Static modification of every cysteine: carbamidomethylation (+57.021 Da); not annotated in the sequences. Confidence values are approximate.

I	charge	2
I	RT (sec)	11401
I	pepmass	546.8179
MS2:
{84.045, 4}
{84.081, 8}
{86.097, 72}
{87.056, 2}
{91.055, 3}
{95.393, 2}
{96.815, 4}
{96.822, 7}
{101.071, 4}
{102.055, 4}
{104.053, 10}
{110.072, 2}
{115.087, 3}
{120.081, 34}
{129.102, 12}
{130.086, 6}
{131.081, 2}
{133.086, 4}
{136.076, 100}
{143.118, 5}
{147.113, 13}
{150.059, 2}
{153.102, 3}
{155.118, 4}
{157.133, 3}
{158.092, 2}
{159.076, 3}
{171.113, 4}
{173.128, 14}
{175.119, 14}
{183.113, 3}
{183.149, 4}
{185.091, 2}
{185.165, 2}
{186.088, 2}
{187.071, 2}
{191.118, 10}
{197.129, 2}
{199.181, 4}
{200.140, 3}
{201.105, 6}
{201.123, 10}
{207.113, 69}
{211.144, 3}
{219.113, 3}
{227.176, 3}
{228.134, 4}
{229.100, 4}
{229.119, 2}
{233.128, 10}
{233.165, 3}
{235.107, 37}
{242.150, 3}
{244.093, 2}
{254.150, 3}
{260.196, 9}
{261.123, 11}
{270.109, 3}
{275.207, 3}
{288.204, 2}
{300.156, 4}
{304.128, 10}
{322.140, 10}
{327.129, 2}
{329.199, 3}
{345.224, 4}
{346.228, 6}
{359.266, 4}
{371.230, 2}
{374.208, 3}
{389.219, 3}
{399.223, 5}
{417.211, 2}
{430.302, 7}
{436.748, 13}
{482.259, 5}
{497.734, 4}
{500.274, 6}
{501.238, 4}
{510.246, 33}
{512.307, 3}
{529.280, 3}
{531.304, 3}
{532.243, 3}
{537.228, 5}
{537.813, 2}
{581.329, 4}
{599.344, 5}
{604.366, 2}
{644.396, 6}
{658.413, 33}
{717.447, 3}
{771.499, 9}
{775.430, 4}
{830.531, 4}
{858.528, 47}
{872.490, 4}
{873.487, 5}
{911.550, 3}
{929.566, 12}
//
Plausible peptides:
* YASILDAVLK, near certain
PTMs: none
Molecular formula: C51H85N11O15
Mass error: -1.3 ppm
Matched intensity: 61%
Residues the ladder does not order: L5-D6
Fragment matches:
imm. Y	136.08
imm. L/I	86.10
a2	207.11
y8	858.53
b2	235.11
y6	658.41
int. SI-CO	173.13
y1	147.11
y1-H2O	129.10
y9	929.57
b3	322.14
int. SI	201.12
b3-H2O	304.13
y7	771.50
y2	260.20
imm. K-NH3	84.08
y4	430.30
y1-NH3	130.09
int. AV-CO	143.12
int. LDAV	399.22
int. IL-CO	199.18
y3	359.27
int. LDA	300.16
int. AV	171.11
int. IL	227.18
int. AS	159.08
y9-H2O	911.55
int. SI-H2O	183.11
b4-H2O	417.21
precursor-H2O++	537.81
int. AS-CO	131.08
int. LD	229.12
int. DA	187.07

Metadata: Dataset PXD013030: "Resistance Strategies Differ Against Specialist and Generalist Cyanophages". Recorded for this sample: organism: Synechococcus; treatment: uninfected. Proteins were proteolysed with trypsin. MS/MS on Q Exactive, fragmentation by HCD.